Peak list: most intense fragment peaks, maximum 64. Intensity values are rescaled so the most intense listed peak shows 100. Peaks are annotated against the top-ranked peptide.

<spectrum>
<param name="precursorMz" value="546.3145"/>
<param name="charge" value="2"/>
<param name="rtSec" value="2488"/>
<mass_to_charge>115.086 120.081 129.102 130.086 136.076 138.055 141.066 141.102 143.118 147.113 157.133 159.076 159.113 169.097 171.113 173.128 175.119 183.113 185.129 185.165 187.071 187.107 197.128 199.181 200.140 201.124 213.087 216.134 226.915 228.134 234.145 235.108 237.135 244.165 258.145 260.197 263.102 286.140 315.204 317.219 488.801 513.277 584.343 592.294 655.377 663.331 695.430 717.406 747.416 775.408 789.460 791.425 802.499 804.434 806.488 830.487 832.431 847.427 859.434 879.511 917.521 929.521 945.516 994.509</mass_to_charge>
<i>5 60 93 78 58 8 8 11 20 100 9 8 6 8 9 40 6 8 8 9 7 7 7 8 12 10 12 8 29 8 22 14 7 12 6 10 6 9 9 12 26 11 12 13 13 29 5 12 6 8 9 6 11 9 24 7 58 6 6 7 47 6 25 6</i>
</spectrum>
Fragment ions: 147.113 -> y1 | 129.102 -> y1-H2O | 130.086 -> y1-NH3 | 136.076 -> immonium Y | 832.431 -> b8 | 917.521 -> a9 | 488.801 -> y9^2+ | 945.516 -> b9 | 806.488 -> y7 | 317.219 -> y3 | 513.277 -> b5 | 260.197 -> y2 | 804.434 -> a8 | 789.460 -> y7-NH3 | 286.140 -> b3 | 775.408 -> b7 | 747.416 -> a7 | 258.145 -> a3
Top candidate: DGIARVYGLK
Reliability: high, 99%
Also possible: nothing close
PTMs: none | Elemental formula: C49H82N14O14 | Theoretical neutral mass: 1090.6135 Da | Mass error: +0.9 ppm | Intensity explained: 52% | Bond coverage: 6 of 9 | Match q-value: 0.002 | Measured neutral mass: 1090.614 Da | Peptide ends: one end was not made by the enzyme

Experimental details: Protein cleavage by trypsin. The spectra come from Orbitrap Exploris 480, and fragmentation was by HCD.